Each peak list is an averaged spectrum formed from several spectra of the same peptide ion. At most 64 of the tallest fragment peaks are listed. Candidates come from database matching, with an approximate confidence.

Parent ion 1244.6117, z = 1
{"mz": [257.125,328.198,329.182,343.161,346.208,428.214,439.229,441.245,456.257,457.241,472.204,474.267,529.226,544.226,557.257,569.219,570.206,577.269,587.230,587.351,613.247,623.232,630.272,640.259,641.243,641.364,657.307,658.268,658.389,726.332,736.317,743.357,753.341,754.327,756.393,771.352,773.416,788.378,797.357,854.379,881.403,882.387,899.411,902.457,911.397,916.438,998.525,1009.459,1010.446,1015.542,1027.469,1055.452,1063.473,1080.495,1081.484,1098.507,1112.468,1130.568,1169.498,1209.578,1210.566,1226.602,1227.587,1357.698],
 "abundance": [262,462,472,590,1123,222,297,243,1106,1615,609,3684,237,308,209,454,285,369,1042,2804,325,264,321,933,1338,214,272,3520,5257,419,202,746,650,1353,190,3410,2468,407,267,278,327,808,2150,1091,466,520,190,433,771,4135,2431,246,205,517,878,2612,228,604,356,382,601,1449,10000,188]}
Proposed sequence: NDLEDALQQAK - 0.99
PTMs: none
Calculated monoisotopic mass: 1243.6044 Da
Intensity explained: 87%
Source protein: Keratin, type II cytoskeletal 1 (KRT1, P04264)
Residues the ladder does not order: none
Fragment matches:
346.208: y3 +QAK
474.267: y4 +Q
587.351: y5 +L
658.389: y6 +A
773.416: y7 +D
902.457: y8 +E
1015.542: y9 +L
1130.568: y10 +D
343.161: b3 +NDL
472.204: b4 +E
587.230: b5 +D
658.268: b6 +A
771.352: b7 +L
899.411: b8 +Q
1027.469: b9 +Q
1098.507: b10 +A
328.198: y3-H2O
456.257: y4-H2O
641.364: y6-NH3
756.393: y7-NH3
569.219: b5-H2O
570.206: b5-NH3
640.259: b6-H2O
641.243: b6-NH3
753.341: b7-H2O
754.327: b7-NH3
881.403: b8-H2O
882.387: b8-NH3
1009.459: b9-H2O
1010.446: b9-NH3
1080.495: b10-H2O
1081.484: b10-NH3
630.272: a6
743.357: a7
1226.602: prec-H2O
1227.587: prec-NH3
257.125: internal QQ
428.214: internal DALQ
441.245: internal ALQQ

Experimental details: Sample organism: Homo sapiens. Peptide fragmentation: HCD.